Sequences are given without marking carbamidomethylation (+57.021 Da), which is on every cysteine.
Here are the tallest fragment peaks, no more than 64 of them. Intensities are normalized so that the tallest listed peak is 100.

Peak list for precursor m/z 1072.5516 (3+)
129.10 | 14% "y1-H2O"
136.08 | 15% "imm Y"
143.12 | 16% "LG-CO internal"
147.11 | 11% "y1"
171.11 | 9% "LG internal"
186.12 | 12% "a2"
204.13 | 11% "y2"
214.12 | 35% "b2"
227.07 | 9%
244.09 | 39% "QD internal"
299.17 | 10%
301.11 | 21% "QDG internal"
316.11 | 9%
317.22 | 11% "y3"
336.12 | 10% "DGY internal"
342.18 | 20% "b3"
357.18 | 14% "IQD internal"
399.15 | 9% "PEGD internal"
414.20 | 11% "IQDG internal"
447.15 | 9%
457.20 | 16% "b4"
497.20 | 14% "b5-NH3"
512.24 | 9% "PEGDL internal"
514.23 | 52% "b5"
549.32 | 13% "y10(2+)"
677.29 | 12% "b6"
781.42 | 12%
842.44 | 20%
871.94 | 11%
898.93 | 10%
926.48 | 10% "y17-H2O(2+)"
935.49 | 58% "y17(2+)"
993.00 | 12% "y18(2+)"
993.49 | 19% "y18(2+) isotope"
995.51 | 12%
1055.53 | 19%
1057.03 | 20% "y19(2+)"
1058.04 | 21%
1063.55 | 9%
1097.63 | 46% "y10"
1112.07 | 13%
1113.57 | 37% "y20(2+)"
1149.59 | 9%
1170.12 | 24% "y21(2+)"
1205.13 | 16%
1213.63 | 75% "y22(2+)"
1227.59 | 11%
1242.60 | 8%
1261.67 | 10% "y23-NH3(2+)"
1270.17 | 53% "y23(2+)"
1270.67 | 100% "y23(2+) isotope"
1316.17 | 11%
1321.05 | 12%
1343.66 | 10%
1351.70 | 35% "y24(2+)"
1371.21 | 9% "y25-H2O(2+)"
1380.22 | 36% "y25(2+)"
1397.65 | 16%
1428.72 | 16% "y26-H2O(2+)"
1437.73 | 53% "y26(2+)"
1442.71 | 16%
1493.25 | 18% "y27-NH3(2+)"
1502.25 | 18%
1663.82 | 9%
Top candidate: [Carbamyl]-GIQDGYLSLLQDSGEVREDLRLPEGDLGK (high, 90%)
Formula: C137H223N39O50; Precursor error: +7.0 ppm; Explained intensity: 77%; Bonds covered: 15 of 28; Source protein: Eukaryotic translation initiation factor 5A-1 (EIF5A, P63241); Position in protein: 93-121; Organism: Homo sapiens; Stretches of unproven order: G1-I2, S13-D19, L20-D26

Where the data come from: This one is from Homo sapiens. Recorded for this sample: clinical group: histologically normal; time: adult; material: CD4+ T cells; extract: basic reversed-phase peptide fractionation; method: basic reversed-phase fractionation, LTQ Orbitrap Elite; fraction: 11. Which fragmentation method? HCD.